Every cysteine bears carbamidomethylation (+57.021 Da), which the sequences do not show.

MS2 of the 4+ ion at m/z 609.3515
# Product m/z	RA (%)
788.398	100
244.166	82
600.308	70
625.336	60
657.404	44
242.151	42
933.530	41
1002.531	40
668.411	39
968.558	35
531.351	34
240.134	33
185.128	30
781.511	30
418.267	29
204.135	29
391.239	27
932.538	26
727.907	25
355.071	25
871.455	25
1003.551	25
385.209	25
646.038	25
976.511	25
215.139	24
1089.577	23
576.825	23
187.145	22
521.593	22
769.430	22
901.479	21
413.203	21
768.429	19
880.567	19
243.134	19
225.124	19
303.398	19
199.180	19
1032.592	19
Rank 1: IQKEPTAVLKDEAMVLHLTLGK
Posterior probability: 0.90
Modified residues: none | Monoisotopic mass: 2433.3665 Da | Bond coverage: 9 of 21 | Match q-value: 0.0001 | From protein: HEAT repeat-containing protein 1 (HEATR1, Q9H583) | Protein's organism: Homo sapiens | Precursor neutral mass: 2433.377 Da | Order taken from the database: I1-Q2, K3-E4, P5-A7, V8-L9, K10-M14, V15-L16, T19-L20, G21-K22
Annotation: [(204.135, "y2"), (225.124, "b2-NH3"), (242.151, "b2"), (418.267, "y4"), (531.351, "y5"), (646.038, "y18+++"), (668.411, "y6"), (727.907, "y13++"), (768.429, "b7"), (880.567, "y8"), (968.558, "y18++")]

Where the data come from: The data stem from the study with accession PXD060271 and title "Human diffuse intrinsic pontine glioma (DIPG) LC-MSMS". Sample organism: Homo sapiens. Peptides were produced with trypsin as the protease. Instrument: Q Exactive HF, HCD.